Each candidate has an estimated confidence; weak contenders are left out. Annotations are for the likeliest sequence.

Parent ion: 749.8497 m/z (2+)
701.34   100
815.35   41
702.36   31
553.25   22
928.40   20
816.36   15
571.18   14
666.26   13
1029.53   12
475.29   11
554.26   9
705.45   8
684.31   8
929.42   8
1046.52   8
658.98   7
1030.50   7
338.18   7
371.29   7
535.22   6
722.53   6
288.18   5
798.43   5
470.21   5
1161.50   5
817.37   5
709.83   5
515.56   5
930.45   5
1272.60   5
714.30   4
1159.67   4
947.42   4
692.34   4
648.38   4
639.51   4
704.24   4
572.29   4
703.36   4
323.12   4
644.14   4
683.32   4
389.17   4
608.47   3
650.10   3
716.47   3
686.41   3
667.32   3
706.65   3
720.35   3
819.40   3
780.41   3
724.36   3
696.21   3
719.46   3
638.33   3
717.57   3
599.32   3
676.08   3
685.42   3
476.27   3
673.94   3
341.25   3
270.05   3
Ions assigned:
* 323.12 = b4-H2O
* 338.18 = y2
* 341.25 = b4
* 470.21 = b5
* 475.29 = y3
* 476.27 = y3 iso1
* 553.25 = b6-H2O
* 571.18 = b6
* 572.29 = b6 iso1
* 666.26 = b7-H2O
* 683.32 = y5-H2O
* 701.34 = y5
* 702.36 = y5 iso1
* 780.41 = b8-H2O
* 815.35 = y6
* 816.36 = y6 iso1
* 928.40 = y7
* 929.42 = y7 iso1
* 1029.53 = y8
* 1030.50 = y8 iso1
* 1161.50 = b11
ID: (-17.03)-QATGETLNPEHYR
Certainty: 99%
Elemental formula: C64H95N19O23; Precursor error: +0.0 ppm; Intensity explained: 64%; Bond coverage: 7 of 12; Source protein: carboxypeptidase Taq (TCDM_01553, V5DQA0); Organism: Trypanosoma cruzi; Measured neutral mass: 1497.685 Da; Residues the ladder does not order: Q1-G4, P9-E10, Y12-R13

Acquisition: Source species: Trypanosoma cruzi Dm28c. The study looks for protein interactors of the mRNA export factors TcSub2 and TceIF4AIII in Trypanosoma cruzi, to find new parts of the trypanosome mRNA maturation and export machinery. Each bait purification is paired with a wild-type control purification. Experimental condition: strain: Dm28c; genotype: wild type. The proteins underwent trypsin digestion. The mass spectrometer was LTQ Orbitrap XL ETD. The fragment scans are low resolution (about ±0.5 m/z).